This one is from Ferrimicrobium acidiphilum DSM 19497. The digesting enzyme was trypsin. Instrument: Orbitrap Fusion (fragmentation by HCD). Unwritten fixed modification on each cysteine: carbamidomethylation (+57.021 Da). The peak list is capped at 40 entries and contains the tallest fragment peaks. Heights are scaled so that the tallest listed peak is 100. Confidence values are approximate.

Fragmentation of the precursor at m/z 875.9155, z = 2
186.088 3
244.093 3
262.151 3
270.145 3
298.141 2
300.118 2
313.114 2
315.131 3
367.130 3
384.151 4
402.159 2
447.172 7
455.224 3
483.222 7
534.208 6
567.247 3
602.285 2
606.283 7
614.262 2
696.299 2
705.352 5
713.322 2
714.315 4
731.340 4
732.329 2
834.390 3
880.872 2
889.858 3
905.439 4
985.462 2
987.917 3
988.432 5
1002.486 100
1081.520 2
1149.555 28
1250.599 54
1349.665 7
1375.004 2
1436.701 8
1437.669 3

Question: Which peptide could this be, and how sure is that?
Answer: {"ANESVTFPAEVSAGESR": "secure, 99%"}

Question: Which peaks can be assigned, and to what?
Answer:
- y2, 262.15
- y6, 606.28
- y7, 705.35
- y8, 834.39
- y9, 905.44
- y10, 1002.49
- y11, 1149.56
- y12, 1250.60
- y13, 1349.67
- y14, 1436.70
- b2, 186.09
- b3, 315.13
- b4, 402.16
- b6, 602.29
- y10-17, 985.46
- b4-18, 384.15
- b5-18, 483.22
- b7-18, 731.34
- b7-17, 732.33
- internal-NE, 244.09
- internal-PAE, 298.14

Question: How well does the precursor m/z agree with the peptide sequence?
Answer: The theoretical value, m/z 875.9158, yields a relative error of -0.3 ppm.

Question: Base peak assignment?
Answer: m/z 1002.486 = y10; the last 10 residues (PAEVSAGESR), charge 1+.

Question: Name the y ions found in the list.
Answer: y2, y6, y7, y8, y9, y10, y11, y12, y13 and y14.

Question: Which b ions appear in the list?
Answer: b2, b3, b4 and b6.